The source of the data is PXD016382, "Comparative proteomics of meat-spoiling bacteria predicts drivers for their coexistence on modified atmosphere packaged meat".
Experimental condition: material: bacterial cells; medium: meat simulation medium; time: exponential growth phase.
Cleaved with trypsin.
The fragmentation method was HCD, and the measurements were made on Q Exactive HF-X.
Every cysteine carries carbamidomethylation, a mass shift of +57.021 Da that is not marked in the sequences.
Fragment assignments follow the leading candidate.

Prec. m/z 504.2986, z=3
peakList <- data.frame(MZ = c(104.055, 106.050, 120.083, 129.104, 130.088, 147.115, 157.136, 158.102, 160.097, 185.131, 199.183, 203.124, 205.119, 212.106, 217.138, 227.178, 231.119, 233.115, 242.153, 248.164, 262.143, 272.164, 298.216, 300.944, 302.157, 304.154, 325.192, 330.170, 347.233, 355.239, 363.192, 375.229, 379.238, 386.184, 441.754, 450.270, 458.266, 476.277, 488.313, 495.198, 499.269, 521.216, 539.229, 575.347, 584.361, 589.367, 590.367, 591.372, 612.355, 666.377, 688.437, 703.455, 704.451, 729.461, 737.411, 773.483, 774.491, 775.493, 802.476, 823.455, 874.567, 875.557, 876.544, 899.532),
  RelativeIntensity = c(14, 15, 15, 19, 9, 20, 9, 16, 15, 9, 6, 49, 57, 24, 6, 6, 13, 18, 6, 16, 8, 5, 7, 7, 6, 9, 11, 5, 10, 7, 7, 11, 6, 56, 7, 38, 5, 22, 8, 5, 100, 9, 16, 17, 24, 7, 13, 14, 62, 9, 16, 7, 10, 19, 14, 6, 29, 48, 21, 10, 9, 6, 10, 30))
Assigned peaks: 147.12 y1+, 347.23 y3+, 476.28 y4+, 575.35 y5+, 688.44 y6+, 802.48 y7+, 899.53 y8+, 450.27 y8++, 386.18 b3+, 499.27 b4+, 612.36 b5+, 823.46 b7+, 129.10 y1-H2O+, 130.09 y1-NH3+, 458.27 y4-H2O+, 441.75 y8-NH3++, 584.36 a5+, 325.19 internal IPN, 330.17 internal VET
Proposed sequence: RNDLIPNLVETVK
Match confidence: 99%
Other candidates: none
Bonds covered: 9 of 12; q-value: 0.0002; Precursor neutral mass: 1509.874 Da; Order not shown by the fragments: R1-D3, T11-V12